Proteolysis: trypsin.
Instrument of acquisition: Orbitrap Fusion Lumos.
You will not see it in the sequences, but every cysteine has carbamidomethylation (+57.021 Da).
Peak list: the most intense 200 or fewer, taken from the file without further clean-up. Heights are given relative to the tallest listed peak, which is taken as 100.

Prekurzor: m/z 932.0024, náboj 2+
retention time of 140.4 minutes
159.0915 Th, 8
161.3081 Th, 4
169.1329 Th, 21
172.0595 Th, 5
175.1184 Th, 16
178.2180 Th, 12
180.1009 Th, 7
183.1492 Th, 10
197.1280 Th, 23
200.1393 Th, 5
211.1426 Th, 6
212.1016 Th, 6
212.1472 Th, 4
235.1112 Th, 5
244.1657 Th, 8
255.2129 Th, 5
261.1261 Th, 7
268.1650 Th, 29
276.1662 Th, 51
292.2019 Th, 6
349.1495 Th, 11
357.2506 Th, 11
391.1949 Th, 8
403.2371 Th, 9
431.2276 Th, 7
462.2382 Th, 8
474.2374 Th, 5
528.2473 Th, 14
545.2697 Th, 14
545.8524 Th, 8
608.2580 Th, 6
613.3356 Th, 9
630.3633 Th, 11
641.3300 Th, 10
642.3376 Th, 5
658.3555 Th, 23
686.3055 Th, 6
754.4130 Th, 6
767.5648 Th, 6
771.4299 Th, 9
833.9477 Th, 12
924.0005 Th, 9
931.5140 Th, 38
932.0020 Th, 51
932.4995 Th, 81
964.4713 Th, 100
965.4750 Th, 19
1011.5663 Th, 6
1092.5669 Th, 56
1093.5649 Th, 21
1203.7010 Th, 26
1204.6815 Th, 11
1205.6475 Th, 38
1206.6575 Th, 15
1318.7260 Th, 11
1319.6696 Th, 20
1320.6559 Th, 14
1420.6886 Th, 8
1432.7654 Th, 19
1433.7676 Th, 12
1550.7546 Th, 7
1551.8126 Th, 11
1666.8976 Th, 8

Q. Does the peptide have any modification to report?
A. No, none to report.

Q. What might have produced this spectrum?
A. {"PVAYNLIKPFLSEDTR": "99%"}

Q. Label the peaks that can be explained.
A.
175.1184 y1
276.1662 y2
391.1949 y3
964.4713 y8
1092.5669 y9
1205.6475 y10
1318.7260 y11
1432.7654 y12
833.9477 y14(2+)
197.1280 b2
268.1650 b3
431.2276 b4
545.2697 b5
658.3555 b6
771.4299 b7
528.2473 b5-17
641.3300 b6-17
754.4130 b7-17
169.1329 a2
630.3633 a6
932.0020 precursor(2+)
349.1495 AYN internal
642.3376 b6-17 13C
932.4995 precursor(2+) 13C
965.4750 y8 13C
1093.5649 y9 13C
1206.6575 y10 13C
1433.7676 y12 13C

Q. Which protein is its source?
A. SEC14-like protein 2 (SEC14L2, O76054), residues 199 to 214.